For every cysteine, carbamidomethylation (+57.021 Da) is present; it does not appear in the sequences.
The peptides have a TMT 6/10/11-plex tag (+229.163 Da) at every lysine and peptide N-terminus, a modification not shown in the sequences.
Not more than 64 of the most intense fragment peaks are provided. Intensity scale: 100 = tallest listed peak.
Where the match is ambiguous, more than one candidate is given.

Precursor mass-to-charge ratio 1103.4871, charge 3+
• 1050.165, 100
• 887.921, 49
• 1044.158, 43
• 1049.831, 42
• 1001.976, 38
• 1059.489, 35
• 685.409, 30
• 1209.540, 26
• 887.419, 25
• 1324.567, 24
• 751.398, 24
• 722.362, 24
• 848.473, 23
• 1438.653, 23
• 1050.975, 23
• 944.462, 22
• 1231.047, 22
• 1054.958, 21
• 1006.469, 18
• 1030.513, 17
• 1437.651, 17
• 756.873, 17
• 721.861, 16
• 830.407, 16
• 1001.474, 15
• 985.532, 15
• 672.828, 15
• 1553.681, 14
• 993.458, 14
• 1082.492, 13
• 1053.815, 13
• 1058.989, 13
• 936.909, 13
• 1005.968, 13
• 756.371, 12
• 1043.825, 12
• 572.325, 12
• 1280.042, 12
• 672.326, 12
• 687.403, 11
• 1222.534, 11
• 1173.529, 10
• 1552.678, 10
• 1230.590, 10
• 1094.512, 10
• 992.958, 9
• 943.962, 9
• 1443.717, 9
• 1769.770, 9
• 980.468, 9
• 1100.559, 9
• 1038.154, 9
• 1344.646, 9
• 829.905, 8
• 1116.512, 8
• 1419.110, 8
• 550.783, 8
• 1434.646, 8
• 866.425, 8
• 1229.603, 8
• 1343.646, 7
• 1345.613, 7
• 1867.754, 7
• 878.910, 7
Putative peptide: DNLIYHDENVS[Phospho]FDIDDNNDNNM[Oxidation]K
Confidence in the match: 99%
Modified residues: phosphorylation on S11 and oxidation on M22
Monoisotopic mass: 3307.4382 Da
Precursor mass error: +0.4 ppm
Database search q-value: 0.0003
Observed mass: 3307.439 Da
Order not fixed by the main ion series: D1-L3, S11-F12, N20-K23
Ion assignments:
b13-H3PO4^2 M+1 887.921
b4 685.409
y8 1209.540
b13-H3PO4^2 887.419
y9 1324.567
y4 751.398
b10^2 M+1 722.362
b5 848.473
y10 M+1 1438.653
y7-CH4SO 1030.513
y10 1437.651
b11-H3PO4^2 M+1 756.873
b10^2 721.861
b12-H3PO4^2 M+1 830.407
b15-H3PO4^2 1001.474
b6 985.532
b9^2 M+1 672.828
y11 M+1 1553.681
b14^2 M+1 993.458
b16-H3PO4^2 1058.989
b11-H3PO4^2 756.371
b3 572.325
b9^2 672.326
y4-CH4SO 687.403
y11 1552.678
y7 1094.512
b14^2 992.958
b14-H3PO4^2 943.962
y6 980.468
b7 1100.559
b9 M+1 1344.646
b12-H3PO4^2 829.905
b7^2 550.783
y5 866.425
b8 1229.603
b9 1343.646

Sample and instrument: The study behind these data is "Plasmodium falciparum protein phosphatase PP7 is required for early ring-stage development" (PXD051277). Sample from Plasmodium falciparum 3D7. Saponin-lysed schizont pellets, urea lysis, LysC/trypsin digestion, TMT10plex labelling and pooling, SMOAC (TiO2 then Fe-NTA) phosphopeptide enrichment, basic reversed-phase fractionation; Orbitrap Eclipse with HCD MS2 or SPS-MS3 acquisition. Sample conditions: strain: 3D7 DiCre PP7-HA:loxP; material: schizonts (saponin-lysed parasite pellet); medium: RPMI 1640 with Albumax II in human erythrocytes; extract: SMOAC phosphopeptide enrichment, basic reversed-phase fractionation; tmt channels: vehicle (DMSO) vs rapamycin-induced PP7 disruption, 5 each; fraction: fraction 4. Protease used: trypsin. Fragmentation was carried out by CID, with Orbitrap Eclipse as the instrument.